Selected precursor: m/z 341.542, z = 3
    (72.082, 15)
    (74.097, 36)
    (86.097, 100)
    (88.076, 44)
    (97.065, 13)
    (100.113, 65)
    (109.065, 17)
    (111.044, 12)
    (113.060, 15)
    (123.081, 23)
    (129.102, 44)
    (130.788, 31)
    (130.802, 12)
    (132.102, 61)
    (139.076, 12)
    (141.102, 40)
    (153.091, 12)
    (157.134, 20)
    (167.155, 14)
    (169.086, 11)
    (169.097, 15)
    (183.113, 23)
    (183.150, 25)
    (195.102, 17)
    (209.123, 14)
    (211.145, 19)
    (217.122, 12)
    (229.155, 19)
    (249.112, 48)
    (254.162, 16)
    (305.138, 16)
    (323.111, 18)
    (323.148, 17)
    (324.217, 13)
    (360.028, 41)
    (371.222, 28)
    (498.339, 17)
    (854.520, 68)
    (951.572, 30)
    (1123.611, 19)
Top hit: APAERPLRL (prob. 0.98)
Mods: none
Elemental formula: C45H79N15O12
Theoretical neutral mass: 1021.6033 Da
Intensity explained: 31%
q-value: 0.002
From protein: Capping protein, Arp2/3 and myosin-I linker protein 2 (CARMIL2, Q6F5E8)
Protein positions: 1370-1378
Organism: Homo sapiens
Stretches of unproven order: A3-R5, P6-R8
Peak identities:
    (72.082, 15) unassigned
    (74.097, 36) unassigned
    (86.097, 100) Imm-L/I
    (88.076, 44) unassigned
    (97.065, 13) unassigned
    (100.113, 65) unassigned
    (109.065, 17) unassigned
    (111.044, 12) unassigned
    (113.060, 15) unassigned
    (123.081, 23) unassigned
    (129.102, 44) unassigned
    (130.788, 31) unassigned
    (130.802, 12) unassigned
    (132.102, 61) y1
    (139.076, 12) unassigned
    (141.102, 40) a2
    (153.091, 12) unassigned
    (157.134, 20) unassigned
    (167.155, 14) unassigned
    (169.086, 11) unassigned
    (169.097, 15) b2
    (183.113, 23) unassigned
    (183.150, 25) unassigned
    (195.102, 17) unassigned
    (209.123, 14) unassigned
    (211.145, 19) unassigned
    (217.122, 12) unassigned
    (229.155, 19) unassigned
    (249.112, 48) unassigned
    (254.162, 16) unassigned
    (305.138, 16) unassigned
    (323.111, 18) unassigned
    (323.148, 17) unassigned
    (324.217, 13) unassigned
    (360.028, 41) unassigned
    (371.222, 28) unassigned
    (498.339, 17) y4
    (854.520, 68) y7
    (951.572, 30) y8
    (1123.611, 19) unassigned

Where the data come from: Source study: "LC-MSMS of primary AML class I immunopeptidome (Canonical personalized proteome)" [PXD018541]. Sample source (organism): Homo sapiens. Conditions of this sample: material: leukemic blasts; clinical group: acute myeloid leukemia; extract: MHC class I peptides. Data were acquired on peptides that had not been treated with a protease. What were the spectra measured on? Q Exactive HF.